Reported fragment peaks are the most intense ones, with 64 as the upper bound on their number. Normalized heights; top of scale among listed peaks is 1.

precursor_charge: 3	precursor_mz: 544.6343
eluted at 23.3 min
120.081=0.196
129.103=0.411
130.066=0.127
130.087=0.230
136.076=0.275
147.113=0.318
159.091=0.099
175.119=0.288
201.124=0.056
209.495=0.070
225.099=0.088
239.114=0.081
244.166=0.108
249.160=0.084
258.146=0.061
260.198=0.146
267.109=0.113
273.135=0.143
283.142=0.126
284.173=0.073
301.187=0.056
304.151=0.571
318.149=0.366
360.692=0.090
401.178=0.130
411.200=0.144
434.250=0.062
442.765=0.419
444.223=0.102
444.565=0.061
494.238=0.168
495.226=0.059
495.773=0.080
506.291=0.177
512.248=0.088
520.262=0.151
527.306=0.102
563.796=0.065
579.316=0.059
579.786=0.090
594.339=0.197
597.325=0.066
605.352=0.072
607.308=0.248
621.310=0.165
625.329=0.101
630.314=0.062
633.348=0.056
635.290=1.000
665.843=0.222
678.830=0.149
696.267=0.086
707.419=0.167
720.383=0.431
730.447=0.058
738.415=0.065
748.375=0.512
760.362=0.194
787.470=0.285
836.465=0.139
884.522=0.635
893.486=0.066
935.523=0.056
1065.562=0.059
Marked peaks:
y1 +K: 147.113
y2 +L: 260.198
y6: 730.447
y7 +G: 787.470
y8 +P: 884.522
y8^2: 442.765
y13^3: 506.291
b3 +DER: 401.178
b5 +PH: 635.290
b5^2: 318.149
b6 +L: 748.375
b10^2: 579.786
b11^2 +T: 630.314
y1-18: 129.103
y1-17: 130.087
y8-17^2: 434.250
b11-18^2: 621.310
a6: 720.383
internal PGQ: 283.142
internal PGQQ: 411.200
internal PGQQT: 512.248
internal ERPH: 520.262
internal PGQQTI: 625.329
Top hit: DERPHLPGQQTILK (prob. 99%)
Modified residues: none
Chemical formula: C71H118N22O22
Calculated monoisotopic mass: 1630.8791 Da
Matched intensity: 54%
Bonds covered: 10 of 13
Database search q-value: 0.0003
Order not shown by the fragments: E2-R3, P4-H5

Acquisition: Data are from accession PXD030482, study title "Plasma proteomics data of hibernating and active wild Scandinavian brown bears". Organism: Ursus arctos arctos. EDTA plasma denatured with deoxycholate, reduced, alkylated, 50K MWCO filtration, permeate trypsin digested, StageTip desalted; nanoLC (C18, 60 min gradient) Q Exactive HF, data-dependent top-20 HCD, positive mode. The sample: material: blood plasma (EDTA); extract: 50K MWCO filter permeate. Proteins were subjected to digestion with trypsin. Mass spectrometer Q Exactive HF, fragmentation HCD.